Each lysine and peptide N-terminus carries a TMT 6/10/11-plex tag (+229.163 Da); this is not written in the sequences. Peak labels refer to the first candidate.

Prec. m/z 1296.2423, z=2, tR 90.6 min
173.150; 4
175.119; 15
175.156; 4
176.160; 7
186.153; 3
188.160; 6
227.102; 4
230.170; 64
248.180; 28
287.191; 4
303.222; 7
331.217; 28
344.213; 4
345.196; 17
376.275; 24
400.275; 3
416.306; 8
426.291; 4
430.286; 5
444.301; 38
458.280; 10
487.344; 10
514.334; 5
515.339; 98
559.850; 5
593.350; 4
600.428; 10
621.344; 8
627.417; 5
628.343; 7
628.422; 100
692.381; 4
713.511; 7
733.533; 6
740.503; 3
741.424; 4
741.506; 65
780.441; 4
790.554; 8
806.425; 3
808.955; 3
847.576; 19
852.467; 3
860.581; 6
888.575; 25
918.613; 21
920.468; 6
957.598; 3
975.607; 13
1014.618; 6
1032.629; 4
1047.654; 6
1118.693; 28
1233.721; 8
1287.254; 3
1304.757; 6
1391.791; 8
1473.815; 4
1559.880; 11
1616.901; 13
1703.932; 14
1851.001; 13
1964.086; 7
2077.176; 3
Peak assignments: 376.28 y1 +K, 733.53 y2 +K, 790.55 y3 +G, 847.58 y4 +G, 918.61 y5 +A, 1047.65 y6 +E, 1118.69 y7 +A, 1233.72 y8 +D, 1304.76 y9 +A, 1391.79 y10 +S, 1559.88 y12 +PA, 780.44 y12^2, 1616.90 y13 +G, 808.96 y13^2, 1703.93 y14 +S, 852.47 y14^2, 1851.00 y15 +F, 1964.09 y16 +L, 2077.18 y17 +L, 331.22 b1 +T, 444.30 b2 +L, 515.34 b3 +A, 628.42 b4 +L, 741.51 b5 +L, 888.58 b6 +F, 975.61 b7 +S, 1032.63 b8 +G, 1473.82 b13, 426.29 b2-18, 957.60 b7-18, 1014.62 b8-18, 303.22 a1, 416.31 a2, 487.34 a3, 600.43 a4, 713.51 a5, 860.58 a6, 1287.25 precursor-18^2, 230.17 tag ion
Top candidate: TLALLFSGPASADAEAGGKK
ID confidence: 99%
Error: -9.2 ppm; Explained intensity: 81%; Cleavages seen: 18 of 19; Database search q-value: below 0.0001; Measured neutral mass: 2590.470 Da

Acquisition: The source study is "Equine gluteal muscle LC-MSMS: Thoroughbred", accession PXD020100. The sample under study is from Equus caballus. Snap-frozen gluteus medius lysed in RIPA with protease inhibitors, FASP trypsin digestion, TMT11 labelling, fractionation, 125 min PepMap RSLC nanoLC, Q Exactive HF-X, top-20 HCD (120k MS1, 45k MS2). Proteolysis was carried out with trypsin.